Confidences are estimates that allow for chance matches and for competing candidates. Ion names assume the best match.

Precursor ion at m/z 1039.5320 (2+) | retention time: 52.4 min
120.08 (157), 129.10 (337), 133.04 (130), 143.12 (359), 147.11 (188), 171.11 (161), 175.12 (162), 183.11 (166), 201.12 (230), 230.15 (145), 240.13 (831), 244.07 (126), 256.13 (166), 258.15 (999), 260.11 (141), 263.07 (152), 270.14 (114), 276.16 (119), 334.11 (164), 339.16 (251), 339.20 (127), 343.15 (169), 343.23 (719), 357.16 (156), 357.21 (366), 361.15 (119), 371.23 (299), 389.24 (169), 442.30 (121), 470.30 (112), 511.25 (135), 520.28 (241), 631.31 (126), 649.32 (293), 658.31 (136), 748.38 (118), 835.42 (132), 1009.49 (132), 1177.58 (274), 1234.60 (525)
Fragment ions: {"y1-H2O": 129.10, "immonium C(cam)": 133.04, "int(GI-CO)": 143.12, "y1": 147.11, "int(GI)": 171.11, "b2-H2O": 183.11, "b2": 201.12, "a3": 230.15, "b3-H2O": 240.13, "int(PAS)": 256.13, "b3": 258.15, "int(VC[Carbamidomethyl])": 260.11, "y2": 276.16, "int(IGPA)": 339.20, "a4": 343.23, "int(SGIV)": 357.21, "int(VC[Carbamidomethyl]T)": 361.15, "b4": 371.23, "y3": 389.24, "a5": 442.30, "b5": 470.30, "y4": 520.28, "y5-H2O": 631.31, "y5": 649.32, "y7": 835.42, "y9": 1009.49, "y11": 1177.58, "y12": 1234.60}
Likeliest peptide: LSGIVC[Carbamidomethyl]TIGPASSSVEMLEK
Probability correct: 99%
Modifications: carbamidomethylation on C6 | Molecular formula: C88H152N22O31S2 | Theoretical neutral mass: 2077.0435 Da | Error: +2.8 ppm | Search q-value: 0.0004 | From protein: Pyruvate kinase (Pyk, O62619)

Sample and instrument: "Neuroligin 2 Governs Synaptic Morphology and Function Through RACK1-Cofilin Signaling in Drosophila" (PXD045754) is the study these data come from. Derived from Drosophila melanogaster. Sample conditions: extract: affinity pull-down. For digestion, trypsin was used. Recorded with HCD fragmentation (instrument: Q Exactive).